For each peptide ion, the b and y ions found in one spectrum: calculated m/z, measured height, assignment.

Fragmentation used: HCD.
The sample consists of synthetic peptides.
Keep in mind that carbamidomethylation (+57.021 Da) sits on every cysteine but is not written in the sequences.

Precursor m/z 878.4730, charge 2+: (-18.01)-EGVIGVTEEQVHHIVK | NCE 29
mz[147.113] = 10 (y1+)
mz[246.181] = 15 (y2+)
mz[268.129] = 3 (b3+)
mz[359.265] = 9 (y3+)
mz[381.213] = 34 (b4+)
mz[438.235] = 100 (b5+)
mz[496.324] = 26 (y4+)
mz[537.303] = 21 (b6+)
mz[559.801] = 3 (y9++)
mz[610.325] = 23 (y10++)
mz[633.383] = 25 (y5+)
mz[638.351] = 9 (b7+)
mz[659.859] = 8 (y11++)
mz[688.370] = 42 (y12++)
mz[699.344] = 6 (b13++)
mz[732.452] = 10 (y6+)
mz[744.912] = 25 (y13++)
mz[755.886] = 9 (b14++)
mz[794.446] = 1 (y14++)
mz[805.420] = 13 (b15++)
mz[860.510] = 11 (y7+)
mz[896.436] = 1 (b9+)
mz[989.553] = 17 (y8+)
mz[1118.595] = 20 (y9+)
mz[1123.563] = 3 (b11+)
mz[1219.643] = 72 (y10+)
mz[1260.622] = 7 (b12+)
mz[1318.711] = 9 (y11+)
mz[1375.733] = 29 (y12+)
mz[1397.681] = 8 (b13+)
mz[1488.817] = 1 (y13+)
mz[1510.765] = 6 (b14+)
mz[1609.833] = 2 (b15+)

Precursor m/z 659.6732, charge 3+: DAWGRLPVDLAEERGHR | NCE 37
mz[175.119] = 100 (y1+)
mz[187.071] = 8 (b2+)
mz[263.154] = 19 (y4++)
mz[312.178] = 2 (y2+)
mz[327.675] = 38 (y5++)
mz[350.182] = 4 (b6++)
mz[369.199] = 15 (y3+)
mz[373.151] = 4 (b3+)
mz[398.709] = 2 (b7++)
mz[427.715] = 3 (y7++)
mz[448.243] = 2 (b8++)
mz[484.257] = 94 (y8++)
mz[505.756] = 2 (b9++)
mz[541.771] = 3 (y9++)
mz[586.273] = 17 (b5+)
mz[591.305] = 3 (y10++)
mz[639.831] = 34 (y11++)
mz[654.343] = 23 (y5+)
mz[696.373] = 17 (y12++)
mz[699.357] = 11 (b6+)
mz[804.910] = 3 (b14++)
mz[833.421] = 3 (b15++)
mz[854.423] = 2 (y7+)
mz[895.478] = 16 (b8+)
mz[901.950] = 16 (b16++)
mz[1010.505] = 53 (b9+)
mz[1123.589] = 2 (b10+)
mz[1323.669] = 3 (b12+)

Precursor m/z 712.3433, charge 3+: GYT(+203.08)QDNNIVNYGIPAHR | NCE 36
mz[175.119] = 21 (y1+)
mz[221.092] = 5 (b2+)
mz[240.638] = 3 (y4++)
mz[312.178] = 3 (y2+)
mz[480.268] = 100 (y4+)
mz[593.352] = 5 (y5+)
mz[650.373] = 30 (y6+)
mz[813.437] = 24 (y7+)
mz[927.480] = 34 (y8+)
mz[1026.548] = 45 (y9+)
mz[1139.632] = 11 (y10+)
mz[1367.718] = 4 (y12+)

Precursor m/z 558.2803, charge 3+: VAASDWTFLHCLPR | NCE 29
mz[171.113] = 41 (b2+)
mz[175.119] = 13 (y1+)
mz[242.150] = 13 (b3+)
mz[341.676] = 3 (y5++)
mz[385.256] = 12 (y3+)
mz[398.218] = 3 (y6++)
mz[471.753] = 3 (y7++)
mz[522.276] = 14 (y8++)
mz[545.286] = 17 (y4+)
mz[615.316] = 30 (y9++)
mz[672.830] = 20 (y10++)
mz[682.345] = 38 (y5+)
mz[716.346] = 45 (y11++)
mz[751.864] = 100 (y12++)
mz[787.383] = 66 (y13++)
mz[795.429] = 20 (y6+)
mz[942.498] = 19 (y7+)
mz[1043.546] = 20 (y8+)

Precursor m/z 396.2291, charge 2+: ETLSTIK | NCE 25
mz[147.113] = 20 (y1+)
mz[231.098] = 3 (b2+)
mz[260.197] = 14 (y2+)
mz[281.184] = 13 (y5++)
mz[331.708] = 2 (y6++)
mz[361.245] = 26 (y3+)
mz[448.277] = 100 (y4+)
mz[561.361] = 44 (y5+)
mz[662.408] = 6 (y6+)

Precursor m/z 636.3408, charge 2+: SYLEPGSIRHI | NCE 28
mz[251.103] = 33 (b2+)
mz[269.161] = 2 (y2+)
mz[364.187] = 22 (b3+)
mz[390.230] = 20 (y7++)
mz[425.262] = 2 (y3+)
mz[454.751] = 3 (y8++)
mz[493.229] = 7 (b4+)
mz[511.293] = 4 (y9++)
mz[625.378] = 1 (y5+)
mz[682.399] = 5 (y6+)
mz[779.452] = 100 (y7+)
mz[908.495] = 17 (y8+)
mz[1003.521] = 1 (b9+)
mz[1021.579] = 9 (y9+)

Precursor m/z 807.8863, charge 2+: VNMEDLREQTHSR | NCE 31
mz[175.119] = 17 (y1+)
mz[214.119] = 10 (b2+)
mz[262.151] = 6 (y2+)
mz[399.210] = 5 (y3+)
mz[457.234] = 3 (y7++)
mz[500.258] = 3 (y4+)
mz[513.776] = 100 (y8++)
mz[571.289] = 16 (y9++)
mz[589.229] = 3 (b5+)
mz[628.316] = 9 (y5+)
mz[635.810] = 3 (y10++)
mz[677.314] = 4 (b11++)
mz[701.331] = 3 (y11++)
mz[720.830] = 5 (b12++)
mz[757.359] = 9 (y6+)
mz[758.352] = 3 (y12++)
mz[858.414] = 3 (b7+)
mz[987.456] = 2 (b8+)
mz[1216.563] = 4 (b10+)
mz[1440.654] = 7 (b12+)

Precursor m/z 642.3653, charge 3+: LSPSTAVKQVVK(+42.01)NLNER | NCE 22
mz[201.123] = 29 (b2+)
mz[408.222] = 4 (y6++)
mz[418.204] = 4 (y3+)
mz[531.289] = 4 (y4+)
mz[635.367] = 8 (y10++)
mz[640.882] = 4 (b12++)
mz[645.331] = 17 (y5+)
mz[684.902] = 12 (y11++)
mz[720.420] = 12 (y12++)
mz[770.944] = 21 (y13++)
mz[814.460] = 17 (y14++)
mz[815.437] = 17 (y6+)
mz[862.986] = 100 (y15++)
mz[906.502] = 12 (y16++)
mz[914.505] = 8 (y7+)

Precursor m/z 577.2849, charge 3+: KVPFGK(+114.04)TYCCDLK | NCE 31
mz[147.113] = 12 (y1+)
mz[228.171] = 15 (b2+)
mz[260.197] = 23 (y2+)
mz[325.223] = 1 (b3+)
mz[375.224] = 3 (y3+)
mz[429.678] = 2 (y6++)
mz[472.292] = 2 (b4+)
mz[480.202] = 1 (y7++)
mz[529.313] = 1 (b5+)
mz[535.254] = 7 (y4+)
mz[601.271] = 3 (y8++)
mz[629.781] = 7 (y9++)
mz[695.285] = 30 (y5+)
mz[703.316] = 10 (y10++)
mz[735.829] = 2 (b11++)
mz[751.842] = 100 (y11++)
mz[771.451] = 2 (b6+)
mz[801.376] = 6 (y12++)
mz[858.348] = 23 (y6+)
mz[872.499] = 1 (b7+)
mz[959.396] = 25 (y7+)
mz[1201.534] = 3 (y8+)
mz[1258.555] = 9 (y9+)
mz[1405.624] = 3 (y10+)

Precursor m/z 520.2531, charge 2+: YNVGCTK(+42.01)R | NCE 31
mz[175.119] = 6 (y1+)
mz[278.114] = 70 (b2+)
mz[303.655] = 2 (y4++)
mz[332.166] = 6 (y5++)
mz[345.224] = 3 (y2+)
mz[377.182] = 4 (b3+)
mz[381.700] = 4 (y6++)
mz[434.203] = 1 (b4+)
mz[446.272] = 12 (y3+)
mz[606.303] = 21 (y4+)
mz[663.324] = 100 (y5+)
mz[762.393] = 56 (y6+)
mz[876.436] = 15 (y7+)